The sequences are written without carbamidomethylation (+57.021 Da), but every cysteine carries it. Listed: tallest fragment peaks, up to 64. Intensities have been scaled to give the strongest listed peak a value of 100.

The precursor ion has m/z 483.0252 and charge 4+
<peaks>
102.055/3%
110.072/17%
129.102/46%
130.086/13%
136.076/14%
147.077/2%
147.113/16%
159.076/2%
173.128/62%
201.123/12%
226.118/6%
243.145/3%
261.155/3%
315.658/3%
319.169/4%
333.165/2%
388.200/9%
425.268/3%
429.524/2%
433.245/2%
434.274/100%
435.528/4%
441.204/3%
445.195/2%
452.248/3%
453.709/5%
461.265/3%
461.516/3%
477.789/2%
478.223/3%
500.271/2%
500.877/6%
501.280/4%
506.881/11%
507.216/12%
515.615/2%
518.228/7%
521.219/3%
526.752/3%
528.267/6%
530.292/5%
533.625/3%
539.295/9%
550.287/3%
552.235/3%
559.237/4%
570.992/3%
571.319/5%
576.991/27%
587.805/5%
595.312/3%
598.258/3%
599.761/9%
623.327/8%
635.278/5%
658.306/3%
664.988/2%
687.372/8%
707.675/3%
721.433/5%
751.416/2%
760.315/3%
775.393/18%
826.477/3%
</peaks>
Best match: SLLNKKADGVKPQTNSTK (99%)
Error: +1.3 ppm; Share of listed intensity explained: 46%; Bond coverage: 12 of 17; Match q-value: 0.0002; From protein: Calcium/calmodulin-dependent protein kinase type II subunit beta (CAMK2B, Q13554); Species: Homo sapiens; Neutral mass: 1928.072 Da; Stretches of unproven order: G9-V10, P12-Q13, T14-T17
Annotation: 129.102 [y1-H2O+], 130.086 [y1-NH3+], 147.113 [y1+], 173.128 [a2+], 201.123 [b2+], 388.200 [y7++], 452.248 [y8++], 461.265 [y17++++], 461.516 [y17++++ M+1], 501.280 [y14+++], 530.292 [y10++], 539.295 [y15+++], 550.287 [y5+], 576.991 [y16+++], 587.805 [y11++], 623.327 [y12++], 687.372 [y13++], 751.416 [y14++], 775.393 [y7+]

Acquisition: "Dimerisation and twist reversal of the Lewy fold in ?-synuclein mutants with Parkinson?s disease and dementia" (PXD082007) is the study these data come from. Organism of origin: Homo sapiens. The sample: material: brain; extract: sarkosyl-insoluble fraction; method: label-free LC-MS/MS, Q Exactive Plus. Proteins were digested with trypsin. Precursors were fragmented using HCD.